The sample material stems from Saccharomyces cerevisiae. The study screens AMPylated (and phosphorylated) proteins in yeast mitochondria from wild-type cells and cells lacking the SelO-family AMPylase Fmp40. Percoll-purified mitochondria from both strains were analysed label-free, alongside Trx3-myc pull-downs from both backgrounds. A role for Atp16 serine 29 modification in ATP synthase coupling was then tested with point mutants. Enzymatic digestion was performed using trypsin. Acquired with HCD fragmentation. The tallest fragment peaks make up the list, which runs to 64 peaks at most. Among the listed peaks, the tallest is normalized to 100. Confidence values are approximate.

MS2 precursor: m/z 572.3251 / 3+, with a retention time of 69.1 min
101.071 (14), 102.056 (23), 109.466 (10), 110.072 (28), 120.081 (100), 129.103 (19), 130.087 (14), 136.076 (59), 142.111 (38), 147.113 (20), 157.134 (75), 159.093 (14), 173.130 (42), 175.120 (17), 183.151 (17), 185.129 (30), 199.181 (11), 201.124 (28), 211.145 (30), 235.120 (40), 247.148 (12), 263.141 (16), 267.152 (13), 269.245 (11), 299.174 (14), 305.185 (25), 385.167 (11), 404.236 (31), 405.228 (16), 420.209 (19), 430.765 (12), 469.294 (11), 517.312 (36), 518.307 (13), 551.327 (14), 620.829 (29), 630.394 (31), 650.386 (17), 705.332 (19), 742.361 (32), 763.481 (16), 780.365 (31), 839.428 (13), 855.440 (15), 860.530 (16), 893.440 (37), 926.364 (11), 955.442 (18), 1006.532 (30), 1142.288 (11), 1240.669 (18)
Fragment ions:
  101.07 Q immonium
  110.07 H immonium
  120.08 F immonium
  129.10 y(1)-18
  130.09 y(1)-17
  147.11 y(1)
  305.19 y(3)
  430.77 y(8)^2
  551.33 y(5)
  650.39 y(6)
  742.36 b(6)
  763.48 y(7)
  855.44 b(7)
  860.53 y(8)
ID: FTHLQDLPLVFVASK
Confidence: high
Chemical formula: C82H127N19O21; Precursor neutral mass: 1713.953 Da; Order not fixed by the main ion series: F1-D6, F11-V12, A13-S14